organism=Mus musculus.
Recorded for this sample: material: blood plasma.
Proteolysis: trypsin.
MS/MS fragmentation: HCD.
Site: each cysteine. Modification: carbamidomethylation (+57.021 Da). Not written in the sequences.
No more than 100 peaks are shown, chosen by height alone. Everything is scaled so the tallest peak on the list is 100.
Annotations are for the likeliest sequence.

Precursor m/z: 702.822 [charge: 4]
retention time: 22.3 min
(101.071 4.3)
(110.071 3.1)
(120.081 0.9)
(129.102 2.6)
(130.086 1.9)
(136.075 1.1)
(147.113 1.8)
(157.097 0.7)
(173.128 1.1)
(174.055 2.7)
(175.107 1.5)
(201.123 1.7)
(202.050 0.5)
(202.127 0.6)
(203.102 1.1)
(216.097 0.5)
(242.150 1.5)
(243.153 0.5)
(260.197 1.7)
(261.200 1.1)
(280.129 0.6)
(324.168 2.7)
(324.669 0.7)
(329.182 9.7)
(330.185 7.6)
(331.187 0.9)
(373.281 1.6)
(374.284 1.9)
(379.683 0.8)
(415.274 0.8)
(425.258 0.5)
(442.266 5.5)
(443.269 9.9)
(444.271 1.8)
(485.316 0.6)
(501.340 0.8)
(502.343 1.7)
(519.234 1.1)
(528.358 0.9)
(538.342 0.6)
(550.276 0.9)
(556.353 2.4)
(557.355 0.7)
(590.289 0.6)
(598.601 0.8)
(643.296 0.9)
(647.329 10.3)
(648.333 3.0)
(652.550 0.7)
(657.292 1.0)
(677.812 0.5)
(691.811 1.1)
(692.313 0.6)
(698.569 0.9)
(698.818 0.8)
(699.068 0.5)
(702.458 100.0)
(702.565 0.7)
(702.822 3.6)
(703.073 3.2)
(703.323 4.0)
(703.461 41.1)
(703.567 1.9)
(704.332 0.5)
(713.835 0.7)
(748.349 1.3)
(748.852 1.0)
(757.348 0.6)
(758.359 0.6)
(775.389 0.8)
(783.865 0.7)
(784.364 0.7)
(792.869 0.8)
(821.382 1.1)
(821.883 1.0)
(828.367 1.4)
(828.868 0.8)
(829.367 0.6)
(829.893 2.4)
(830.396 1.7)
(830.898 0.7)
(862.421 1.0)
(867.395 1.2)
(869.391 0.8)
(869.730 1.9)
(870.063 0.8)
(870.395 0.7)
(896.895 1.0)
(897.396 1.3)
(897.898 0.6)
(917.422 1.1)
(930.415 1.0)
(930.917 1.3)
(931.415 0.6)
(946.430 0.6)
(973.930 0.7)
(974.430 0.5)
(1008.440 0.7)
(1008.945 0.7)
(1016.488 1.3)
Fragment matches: 147.113 -> y1 +K | 550.276 -> y4 +SCR | 647.329 -> y5 +P | 324.168 -> y5(2+) | 775.389 -> y6 +Q | 862.421 -> y7 +S | 691.811 -> y12(2+) | 748.349 -> y13(2+) +L | 828.367 -> y14(2+) +C | 896.895 -> y15(2+) +H | 946.430 -> y16(2+) +V | 869.391 -> y23(3+) | 203.102 -> b2 +TT | 917.422 -> b9 | 1016.488 -> b10 +V | 657.292 -> b12(2+) +HC | 713.835 -> b13(2+) +L | 757.348 -> b14(2+) +S | 792.869 -> b15(2+) +A | 821.382 -> b16(2+) +G | 930.415 -> b17(2+) +W[Dioxidation] | 973.930 -> b18(2+) +S | 129.102 -> y1-H2O | 130.086 -> y1-NH3 | 379.683 -> y6-NH3(2+) | 783.865 -> b15-H2O(2+) | 1008.440 -> b19-H2O(2+) | 175.107 -> a2 | 698.569 -> precursor-NH3(4+) | 702.822 -> precursor(4+) | 216.097 -> int. TGG | 329.182 -> int. LSAG | 101.071 -> imm(Q) | 110.071 -> imm(H) | 324.669 -> y5(2+) iso1 | 648.333 -> y5 iso1 | 692.313 -> y12(2+) iso1 | 698.818 -> precursor-NH3(4+) iso1 | 699.068 -> precursor-NH3(4+) iso2 | 703.073 -> precursor(4+) iso1 | 703.323 -> precursor(4+) iso2 | 703.567 -> precursor(4+) iso3 | 748.852 -> y13(2+) iso1 | 784.364 -> b15-H2O(2+) iso1 | 821.883 -> b16(2+) iso1 | 828.868 -> y14(2+) iso1 | 829.367 -> y14(2+) iso2 | 869.730 -> y23(3+) iso1 | 870.063 -> y23(3+) iso2 | 870.395 -> y23(3+) iso3 | 897.396 -> y15(2+) iso1 | 897.898 -> y15(2+) iso2 | 930.917 -> b17(2+) iso1 | 931.415 -> b17(2+) iso2 | 974.430 -> b18(2+) iso1 | 1008.945 -> b19-H2O(2+) iso1
Top hit: TTGGKDEEVVHCLSAGW[Dioxidation]SSQPSCRK (very likely, 90%)
Modified residues: dioxidation on W17
Formula: C114H182N36O43S2
Theoretical neutral mass: 2807.2603 Da
Share of listed intensity explained: 30%
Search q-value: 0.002
Protein's organism: Mus musculus